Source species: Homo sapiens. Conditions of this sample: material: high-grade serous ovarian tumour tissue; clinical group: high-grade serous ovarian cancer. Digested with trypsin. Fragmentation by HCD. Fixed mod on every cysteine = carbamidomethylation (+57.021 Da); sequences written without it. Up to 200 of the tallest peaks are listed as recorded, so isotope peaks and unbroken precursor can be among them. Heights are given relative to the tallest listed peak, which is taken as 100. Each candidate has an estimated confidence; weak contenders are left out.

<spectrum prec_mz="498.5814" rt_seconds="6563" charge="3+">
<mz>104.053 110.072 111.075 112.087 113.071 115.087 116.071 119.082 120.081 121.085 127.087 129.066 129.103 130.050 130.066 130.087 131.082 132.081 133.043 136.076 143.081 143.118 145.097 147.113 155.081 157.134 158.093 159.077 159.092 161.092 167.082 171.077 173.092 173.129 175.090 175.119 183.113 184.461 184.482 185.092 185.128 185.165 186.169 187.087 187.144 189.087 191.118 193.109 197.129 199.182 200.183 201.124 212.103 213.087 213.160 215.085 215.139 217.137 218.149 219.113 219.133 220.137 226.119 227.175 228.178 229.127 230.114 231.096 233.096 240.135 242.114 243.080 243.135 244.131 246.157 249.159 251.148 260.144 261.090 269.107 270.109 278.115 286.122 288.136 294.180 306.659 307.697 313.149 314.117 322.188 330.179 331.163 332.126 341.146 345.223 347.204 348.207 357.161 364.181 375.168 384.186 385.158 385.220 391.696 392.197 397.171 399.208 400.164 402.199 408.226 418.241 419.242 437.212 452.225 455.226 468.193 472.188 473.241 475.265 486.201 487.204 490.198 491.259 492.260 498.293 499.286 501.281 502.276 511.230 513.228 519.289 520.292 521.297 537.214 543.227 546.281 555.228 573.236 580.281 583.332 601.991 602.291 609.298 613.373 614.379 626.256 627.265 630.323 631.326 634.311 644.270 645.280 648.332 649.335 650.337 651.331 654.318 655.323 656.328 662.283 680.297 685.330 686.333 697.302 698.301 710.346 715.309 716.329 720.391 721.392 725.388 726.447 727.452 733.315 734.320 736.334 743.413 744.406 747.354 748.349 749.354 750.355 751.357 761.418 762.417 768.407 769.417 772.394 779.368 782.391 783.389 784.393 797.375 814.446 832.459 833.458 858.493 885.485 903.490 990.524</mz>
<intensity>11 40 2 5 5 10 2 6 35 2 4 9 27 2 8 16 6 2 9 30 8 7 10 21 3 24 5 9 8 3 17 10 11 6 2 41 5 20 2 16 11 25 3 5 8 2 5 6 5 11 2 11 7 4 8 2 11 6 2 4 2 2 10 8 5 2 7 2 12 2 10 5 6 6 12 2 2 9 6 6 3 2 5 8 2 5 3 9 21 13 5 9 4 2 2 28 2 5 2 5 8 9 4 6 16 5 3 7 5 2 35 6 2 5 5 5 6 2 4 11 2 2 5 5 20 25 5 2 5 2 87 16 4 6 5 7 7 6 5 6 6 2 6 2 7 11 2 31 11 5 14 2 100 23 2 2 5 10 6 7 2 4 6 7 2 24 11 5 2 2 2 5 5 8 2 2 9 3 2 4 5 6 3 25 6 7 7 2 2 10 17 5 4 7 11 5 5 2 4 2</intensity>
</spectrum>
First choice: EMAATSAAIETATAR
How sure: very strong, 99%
Next best: none
PTMs: none
Error: +2.1 ppm
Bond coverage: 12 of 14
Neutral mass: 1492.722 Da
Order not fixed by the main ion series: E1-M2, A4-T5
Assignments:
y6	648.332
y5	519.289
y1	175.119
y4	418.241
y6-H2O	630.323
y3	347.204
y7	761.418
y6 13C	649.335
b3-H2O	314.117
y5 13C	520.292
b7-H2O	644.270
a2	233.096
y2	246.157
immonium M	104.053
y6-H2O 13C	631.326
y8	832.459
b8-H2O	715.309
b5-H2O	486.201
internal AAT-H2O	226.119
y7-H2O	743.413
b4-H2O	385.158
internal AATS	331.163
y5 2+	260.144
b8	733.315
b7	662.283
internal SAA-H2O	212.103
internal SAA	230.114
y8-H2O	814.446
b2	261.090
internal AAT	244.131
y4 13C	419.242
y7 13C	762.417
b6-H2O	573.236
y3-NH3	330.179
internal MAAT	375.168
y1-NH3	158.093
y8 13C	833.458
y5-H2O	501.281
immonium R-NH3	112.087
b2-H2O	243.080
y9	903.490
y5 13C2	521.297
b3	332.126
b7-H2O 13C	645.280
y10	990.524
b8 13C	734.320
y3 13C	348.207
y6 13C2	650.337
b5-H2O 13C	487.204
y9-H2O	885.485
y2-NH3	229.127